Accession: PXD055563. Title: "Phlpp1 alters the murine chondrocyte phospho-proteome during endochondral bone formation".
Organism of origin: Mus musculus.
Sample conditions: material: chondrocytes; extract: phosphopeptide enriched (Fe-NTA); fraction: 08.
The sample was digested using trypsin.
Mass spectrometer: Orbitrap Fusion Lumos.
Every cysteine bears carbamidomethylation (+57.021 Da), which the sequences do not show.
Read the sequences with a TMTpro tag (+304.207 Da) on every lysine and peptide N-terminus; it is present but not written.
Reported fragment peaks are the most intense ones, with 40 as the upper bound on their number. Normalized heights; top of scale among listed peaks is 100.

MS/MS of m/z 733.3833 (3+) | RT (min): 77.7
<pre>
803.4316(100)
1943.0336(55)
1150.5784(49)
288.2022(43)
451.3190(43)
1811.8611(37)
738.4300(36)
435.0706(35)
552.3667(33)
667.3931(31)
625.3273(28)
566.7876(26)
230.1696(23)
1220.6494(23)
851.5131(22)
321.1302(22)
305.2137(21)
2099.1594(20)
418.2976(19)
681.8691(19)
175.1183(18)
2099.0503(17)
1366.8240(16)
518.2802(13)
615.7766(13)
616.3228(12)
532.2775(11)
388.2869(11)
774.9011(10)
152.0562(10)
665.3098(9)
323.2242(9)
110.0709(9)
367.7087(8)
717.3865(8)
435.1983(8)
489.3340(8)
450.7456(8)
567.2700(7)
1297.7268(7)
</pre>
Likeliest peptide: RESGS(ph)PYSVLADTK - 0.98
Mods: phosphorylation on S5; Chemical formula: C80[13C]14H155N20[15N]4O33P; Theoretical neutral mass: 2197.1277 Da; Matched intensity: 51%; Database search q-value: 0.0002; Neutral mass: 2197.128 Da; Residues whose order the peaks leave open: R1-G4, P6-V9
Fragment ions: 305.2137 (tag ion); 367.7087 (b(4)²⁺); 450.7456 (b(6)-H3PO4²⁺); 451.3190 (y(1)); 532.2775 (b(7)-H3PO4²⁺); 552.3667 (y(2)); 615.7766 (b(8)-H2O²⁺); 625.3273 (b(9)-H3PO4²⁺); 665.3098 (b(9)-H2O²⁺); 667.3931 (y(3)); 681.8691 (b(10)-H3PO4²⁺); 717.3865 (b(4)-NH3); 738.4300 (y(4)); 774.9011 (b(12)-H3PO4²⁺); 803.4316 (b(5)-H3PO4); 851.5131 (y(5)); 1150.5784 (b(8)-H3PO4); 1297.7268 (y(9))